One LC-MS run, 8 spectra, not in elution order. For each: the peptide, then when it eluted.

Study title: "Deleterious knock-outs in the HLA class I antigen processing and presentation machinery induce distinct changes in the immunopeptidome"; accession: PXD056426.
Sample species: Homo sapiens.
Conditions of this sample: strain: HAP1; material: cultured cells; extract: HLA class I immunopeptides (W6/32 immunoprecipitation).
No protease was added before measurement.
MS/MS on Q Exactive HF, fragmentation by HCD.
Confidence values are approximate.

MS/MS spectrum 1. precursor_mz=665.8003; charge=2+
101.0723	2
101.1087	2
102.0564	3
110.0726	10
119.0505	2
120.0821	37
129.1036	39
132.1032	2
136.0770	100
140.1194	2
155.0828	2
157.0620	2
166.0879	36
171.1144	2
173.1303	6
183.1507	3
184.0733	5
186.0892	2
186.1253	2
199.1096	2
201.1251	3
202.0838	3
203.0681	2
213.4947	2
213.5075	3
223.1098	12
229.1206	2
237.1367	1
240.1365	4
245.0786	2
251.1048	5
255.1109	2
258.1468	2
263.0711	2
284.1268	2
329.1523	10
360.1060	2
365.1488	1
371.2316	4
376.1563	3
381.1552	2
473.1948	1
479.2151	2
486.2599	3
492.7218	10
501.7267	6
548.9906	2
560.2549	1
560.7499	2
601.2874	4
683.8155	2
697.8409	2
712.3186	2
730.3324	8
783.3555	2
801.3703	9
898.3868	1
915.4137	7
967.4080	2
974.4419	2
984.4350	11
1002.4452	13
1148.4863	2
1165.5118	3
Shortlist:
1. KEIDDEANSYF, 99%
What each peak is:
- 166.0879: y1
- 329.1523: y2
- 258.1468: b2
- 371.2316: b3
- 486.2599: b4
- 601.2874: b5
- 730.3324: b6
- 801.3703: b7
- 915.4137: b8
- 1002.4452: b9
- 501.7267: b9²⁺
- 1165.5118: b10
- 240.1365: b2-H2O
- 712.3186: b6-H2O
- 783.3555: b7-H2O
- 898.3868: b8-NH3
- 984.4350: b9-H2O
- 492.7218: b9-H2O²⁺
- 1148.4863: b10-NH3
- 101.1087: a1
- 974.4419: a9
- 184.0733: internal NS-H2O
- 186.0892: internal AN
- 201.1251: internal ID-CO
- 202.0838: internal NS
- 223.1098: internal SY-CO
- 229.1206: internal ID
- 245.0786: internal DE
- 251.1048: internal SY
- 360.1060: internal DDE
- 365.1488: internal NSY
- 473.1948: internal EIDD
- 102.0564: imm E
- 120.0821: imm F
- 136.0770: imm Y
Elution time: 63.1 minutes

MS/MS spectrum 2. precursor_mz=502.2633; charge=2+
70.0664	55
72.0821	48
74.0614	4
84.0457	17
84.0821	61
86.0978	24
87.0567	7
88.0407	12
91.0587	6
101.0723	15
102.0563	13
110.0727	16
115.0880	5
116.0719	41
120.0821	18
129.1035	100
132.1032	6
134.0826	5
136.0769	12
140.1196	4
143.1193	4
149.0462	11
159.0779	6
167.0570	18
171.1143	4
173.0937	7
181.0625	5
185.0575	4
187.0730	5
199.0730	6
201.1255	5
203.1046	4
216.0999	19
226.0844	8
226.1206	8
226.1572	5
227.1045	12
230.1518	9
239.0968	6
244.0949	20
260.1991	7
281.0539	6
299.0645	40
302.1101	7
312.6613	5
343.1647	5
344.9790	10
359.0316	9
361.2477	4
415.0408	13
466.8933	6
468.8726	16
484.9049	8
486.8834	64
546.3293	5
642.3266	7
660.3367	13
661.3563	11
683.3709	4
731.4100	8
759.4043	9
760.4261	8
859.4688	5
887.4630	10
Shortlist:
1. NEVDGQTKL, 99%
What each peak is:
- 132.1032: y1
- 260.1991: y2
- 361.2477: y3
- 546.3293: y5
- 661.3563: y6
- 760.4261: y7
- 244.0949: b2
- 343.1647: b3
- 226.0844: b2-H2O
- 87.0567: a1
- 216.0999: a2
- 72.0821: imm V
- 74.0614: imm T
- 84.0457: imm E-H2O
- 84.0821: imm K-NH3
- 86.0978: imm L/I
- 88.0407: imm D
- 101.0723: imm Q
- 102.0563: imm E
Elution time: 35.0 minutes

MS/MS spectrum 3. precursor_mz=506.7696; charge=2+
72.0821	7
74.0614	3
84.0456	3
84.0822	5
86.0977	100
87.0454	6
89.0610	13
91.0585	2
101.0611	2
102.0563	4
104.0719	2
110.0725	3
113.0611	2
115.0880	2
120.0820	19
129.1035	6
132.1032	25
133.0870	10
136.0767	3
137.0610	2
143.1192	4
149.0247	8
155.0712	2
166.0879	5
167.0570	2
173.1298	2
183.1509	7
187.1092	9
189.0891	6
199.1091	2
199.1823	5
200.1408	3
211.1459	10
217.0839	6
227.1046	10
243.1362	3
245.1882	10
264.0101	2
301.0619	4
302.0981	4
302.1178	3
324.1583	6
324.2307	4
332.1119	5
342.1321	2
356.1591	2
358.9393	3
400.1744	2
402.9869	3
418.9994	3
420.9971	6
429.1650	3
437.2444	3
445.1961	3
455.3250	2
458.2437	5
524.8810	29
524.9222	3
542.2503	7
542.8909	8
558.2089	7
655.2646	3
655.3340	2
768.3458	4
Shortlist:
1. SEDPEPLLL, 99%
What each peak is:
- 132.1032: y1
- 245.1882: y2
- 455.3250: y4
- 217.0839: b2
- 332.1119: b3
- 429.1650: b4
- 558.2089: b5
- 655.2646: b6
- 768.3458: b7
- 189.0891: a2
- 324.1583: internal PEP
- 324.2307: internal PLL
- 342.1321: internal EDP
- 437.2444: internal PEPL
- 84.0456: imm E-H2O
- 86.0977: imm L/I
- 102.0563: imm E
Elution time: 101.0 minutes

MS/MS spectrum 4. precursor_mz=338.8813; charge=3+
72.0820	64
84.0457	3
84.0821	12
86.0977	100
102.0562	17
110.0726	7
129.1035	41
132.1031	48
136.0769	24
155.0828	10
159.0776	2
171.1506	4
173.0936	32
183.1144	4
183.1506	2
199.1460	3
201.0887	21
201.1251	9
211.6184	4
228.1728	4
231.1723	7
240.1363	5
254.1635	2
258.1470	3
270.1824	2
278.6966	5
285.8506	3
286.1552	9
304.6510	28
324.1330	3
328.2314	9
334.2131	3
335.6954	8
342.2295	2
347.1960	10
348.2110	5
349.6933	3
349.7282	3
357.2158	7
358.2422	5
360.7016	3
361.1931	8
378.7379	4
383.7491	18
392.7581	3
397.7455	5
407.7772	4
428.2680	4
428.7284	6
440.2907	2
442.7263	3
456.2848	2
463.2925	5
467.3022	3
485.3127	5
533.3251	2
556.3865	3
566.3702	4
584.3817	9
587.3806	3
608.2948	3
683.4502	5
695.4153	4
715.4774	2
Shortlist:
1. AEVKEKVVL, 99%
What each peak is:
- 132.1031: y1
- 231.1723: y2
- 587.3806: y5
- 715.4774: y6
- 358.2422: y6²⁺
- 407.7772: y7²⁺
- 201.0887: b2
- 349.7282: y6-NH3²⁺
- 463.2925: y8-H2O²⁺
- 173.0936: a2
- 171.1506: internal VV-CO
- 199.1460: internal VV
- 228.1728: internal VK
- 240.1363: internal KE-H2O
- 258.1470: internal KE
- 357.2158: internal EVK
- 456.2848: internal EKVV
- 485.3127: internal VKEK
- 72.0820: imm V
- 84.0457: imm E-H2O
- 84.0821: imm K-NH3
- 86.0977: imm L/I
- 102.0562: imm E
Elution time: 43.6 minutes

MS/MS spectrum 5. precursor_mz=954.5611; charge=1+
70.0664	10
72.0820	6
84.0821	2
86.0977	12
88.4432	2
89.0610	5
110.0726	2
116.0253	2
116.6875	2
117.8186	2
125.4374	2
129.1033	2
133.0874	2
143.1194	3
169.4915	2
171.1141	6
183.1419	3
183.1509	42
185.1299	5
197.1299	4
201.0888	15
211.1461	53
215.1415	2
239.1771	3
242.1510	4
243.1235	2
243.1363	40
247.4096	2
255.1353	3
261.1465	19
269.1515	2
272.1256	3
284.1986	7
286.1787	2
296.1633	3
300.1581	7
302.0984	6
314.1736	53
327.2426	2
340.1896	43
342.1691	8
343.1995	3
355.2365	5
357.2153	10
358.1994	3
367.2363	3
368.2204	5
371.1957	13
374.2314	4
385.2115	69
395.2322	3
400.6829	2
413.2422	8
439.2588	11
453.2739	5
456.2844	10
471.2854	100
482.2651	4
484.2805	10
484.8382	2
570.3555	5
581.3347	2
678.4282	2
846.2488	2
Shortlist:
1. AELAVPIEL, 99%
What each peak is:
- 261.1465: y2
- 374.2314: y3
- 471.2854: y4
- 570.3555: y5
- 201.0888: b2
- 314.1736: b3
- 385.2115: b4
- 484.2805: b5
- 581.3347: b6
- 243.1363: y2-H2O
- 453.2739: y4-H2O
- 286.1787: a3
- 357.2153: a4
- 456.2844: a5
- 143.1194: internal AV-CO
- 171.1141: internal AV
- 183.1509: internal PI-CO
- 185.1299: internal LA
- 197.1299: internal VP
- 211.1461: internal PI
- 284.1986: internal LAV
- 340.1896: internal PIE
- 413.2422: internal ELAV
- 439.2588: internal VPIE
- 70.0664: imm P
- 72.0820: imm V
- 86.0977: imm L/I
Elution time: 117.2 minutes

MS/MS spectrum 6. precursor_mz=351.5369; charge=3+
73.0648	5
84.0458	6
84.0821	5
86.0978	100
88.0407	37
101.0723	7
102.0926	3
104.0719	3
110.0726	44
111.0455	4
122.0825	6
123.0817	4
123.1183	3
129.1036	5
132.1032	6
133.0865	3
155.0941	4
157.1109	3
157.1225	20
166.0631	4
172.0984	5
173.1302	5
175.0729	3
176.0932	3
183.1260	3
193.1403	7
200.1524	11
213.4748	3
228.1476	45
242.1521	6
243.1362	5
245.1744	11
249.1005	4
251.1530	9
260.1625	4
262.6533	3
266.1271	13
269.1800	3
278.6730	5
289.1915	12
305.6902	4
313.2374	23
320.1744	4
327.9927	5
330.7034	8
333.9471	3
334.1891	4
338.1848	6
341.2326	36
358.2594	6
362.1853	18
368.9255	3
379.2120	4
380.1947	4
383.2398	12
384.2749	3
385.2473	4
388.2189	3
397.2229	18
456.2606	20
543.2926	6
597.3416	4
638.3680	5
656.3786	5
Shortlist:
1. RAIDSIHQL, 99%
What each peak is:
- 132.1032: y1
- 260.1625: y2
- 397.2229: y3
- 597.3416: y5
- 228.1476: b2
- 341.2326: b3
- 456.2606: b4
- 543.2926: b5
- 656.3786: b6
- 242.1521: y2-H2O
- 243.1362: y2-NH3
- 379.2120: y3-H2O
- 380.1947: y3-NH3
- 638.3680: b6-H2O
- 388.2189: b7-H2O²⁺
- 200.1524: a2
- 313.2374: a3
- 251.1530: internal IH
- 266.1271: internal HQ
- 320.1744: internal SIH-H2O
- 338.1848: internal SIH
- 84.0458: imm Q-NH3
- 86.0978: imm L/I
- 88.0407: imm D
- 101.0723: imm Q
- 110.0726: imm H
Elution time: 47.7 minutes

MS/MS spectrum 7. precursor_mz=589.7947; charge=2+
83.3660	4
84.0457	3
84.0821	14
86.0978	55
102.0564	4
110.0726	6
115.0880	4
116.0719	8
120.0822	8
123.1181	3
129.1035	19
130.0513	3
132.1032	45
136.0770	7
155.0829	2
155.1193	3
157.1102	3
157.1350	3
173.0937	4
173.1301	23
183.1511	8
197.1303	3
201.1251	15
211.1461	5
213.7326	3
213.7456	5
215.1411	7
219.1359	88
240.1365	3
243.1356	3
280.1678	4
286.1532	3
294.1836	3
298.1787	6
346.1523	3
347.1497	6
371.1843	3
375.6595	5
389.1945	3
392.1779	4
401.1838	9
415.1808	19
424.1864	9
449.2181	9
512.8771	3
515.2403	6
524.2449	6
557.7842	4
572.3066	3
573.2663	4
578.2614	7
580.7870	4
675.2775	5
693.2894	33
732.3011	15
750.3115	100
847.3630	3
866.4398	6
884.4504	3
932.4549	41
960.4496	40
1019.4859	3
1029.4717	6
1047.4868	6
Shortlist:
1. REYEDGPLSL, 99%
What each peak is:
- 132.1032: y1
- 219.1359: y2
- 286.1532: b2
- 449.2181: b3
- 578.2614: b4
- 693.2894: b5
- 347.1497: b5²⁺
- 750.3115: b6
- 375.6595: b6²⁺
- 847.3630: b7
- 424.1864: b7²⁺
- 960.4496: b8
- 1047.4868: b9
- 524.2449: b9²⁺
- 201.1251: y2-H2O
- 675.2775: b5-H2O
- 732.3011: b6-H2O
- 415.1808: b7-H2O²⁺
- 1029.4717: b9-H2O
- 515.2403: b9-H2O²⁺
- 932.4549: a8
- 1019.4859: a9
- 580.7870: precursor-H2O²⁺
- 155.0829: internal GP
- 183.1511: internal PL-CO
- 211.1461: internal PL
- 280.1678: internal PLS-H2O
- 298.1787: internal PLS
- 84.0457: imm E-H2O
- 86.0978: imm L/I
- 102.0564: imm E
- 136.0770: imm Y
Elution time: 72.1 minutes

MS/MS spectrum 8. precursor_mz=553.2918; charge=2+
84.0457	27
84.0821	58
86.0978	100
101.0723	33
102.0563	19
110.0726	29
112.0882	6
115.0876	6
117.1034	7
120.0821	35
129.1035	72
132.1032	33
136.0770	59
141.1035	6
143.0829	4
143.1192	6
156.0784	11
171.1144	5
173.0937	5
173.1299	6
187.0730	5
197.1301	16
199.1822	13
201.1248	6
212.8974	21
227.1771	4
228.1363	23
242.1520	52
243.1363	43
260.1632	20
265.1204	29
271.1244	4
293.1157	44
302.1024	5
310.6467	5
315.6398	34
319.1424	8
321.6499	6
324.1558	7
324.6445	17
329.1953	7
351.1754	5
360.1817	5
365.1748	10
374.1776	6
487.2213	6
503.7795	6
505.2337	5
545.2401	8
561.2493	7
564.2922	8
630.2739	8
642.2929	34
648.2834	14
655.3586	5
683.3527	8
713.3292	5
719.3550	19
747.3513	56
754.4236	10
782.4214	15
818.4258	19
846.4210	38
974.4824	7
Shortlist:
1. REM(ox)QSVVQL, 99%
What each peak is:
- 132.1032: y1
- 260.1632: y2
- 561.2493: b4
- 648.2834: b5
- 324.6445: b5²⁺
- 747.3513: b6
- 374.1776: b6²⁺
- 846.4210: b7
- 974.4824: b8
- 242.1520: y2-H2O
- 243.1363: y2-NH3
- 630.2739: b5-H2O
- 315.6398: b5-H2O²⁺
- 683.3527: b6-CH4SO
- 365.1748: b6-H2O²⁺
- 782.4214: b7-CH4SO
- 719.3550: a6
- 818.4258: a7
- 84.0457: imm E-H2O
- 86.0978: imm L/I
- 101.0723: imm Q
- 102.0563: imm E
- 112.0882: imm R-NH3
Elution time: 55.2 minutes